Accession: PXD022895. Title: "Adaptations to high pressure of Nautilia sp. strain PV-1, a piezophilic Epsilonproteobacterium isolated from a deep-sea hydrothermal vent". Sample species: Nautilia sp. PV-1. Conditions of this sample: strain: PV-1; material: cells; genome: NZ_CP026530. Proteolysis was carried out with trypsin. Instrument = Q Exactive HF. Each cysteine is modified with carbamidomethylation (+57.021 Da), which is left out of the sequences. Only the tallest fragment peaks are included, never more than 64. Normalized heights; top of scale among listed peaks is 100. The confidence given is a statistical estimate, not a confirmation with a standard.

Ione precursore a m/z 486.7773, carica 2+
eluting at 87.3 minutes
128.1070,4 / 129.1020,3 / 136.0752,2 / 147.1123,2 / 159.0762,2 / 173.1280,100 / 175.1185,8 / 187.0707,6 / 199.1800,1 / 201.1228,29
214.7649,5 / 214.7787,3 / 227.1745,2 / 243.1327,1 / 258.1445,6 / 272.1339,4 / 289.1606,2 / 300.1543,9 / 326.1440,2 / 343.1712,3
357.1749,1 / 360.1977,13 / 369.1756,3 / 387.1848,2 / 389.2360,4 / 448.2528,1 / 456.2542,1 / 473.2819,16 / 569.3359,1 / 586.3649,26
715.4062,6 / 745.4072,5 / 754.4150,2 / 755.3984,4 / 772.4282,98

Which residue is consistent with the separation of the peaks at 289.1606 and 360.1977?
Gap 71.0371: alanine (A), residue mass 71.0371.

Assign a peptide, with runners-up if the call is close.
SIGELLANR
How sure: 0.99

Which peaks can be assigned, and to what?
GE-CO internal at 159.0762, a2 at 173.1280, y1 at 175.1185, GE internal at 187.0707, LL-CO internal at 199.1800, b2 at 201.1228, LL internal at 227.1745, EL internal at 243.1327, b3 at 258.1445, y2-NH3 at 272.1339, y2 at 289.1606, IGE internal at 300.1543, y3-NH3 at 343.1712, y3 at 360.1977, b4-H2O at 369.1756, b4 at 387.1848, y4-NH3 at 456.2542, y4 at 473.2819, y5-NH3 at 569.3359, y5 at 586.3649, y6 at 715.4062, y7-H2O at 754.4150, y7-NH3 at 755.3984, y7 at 772.4282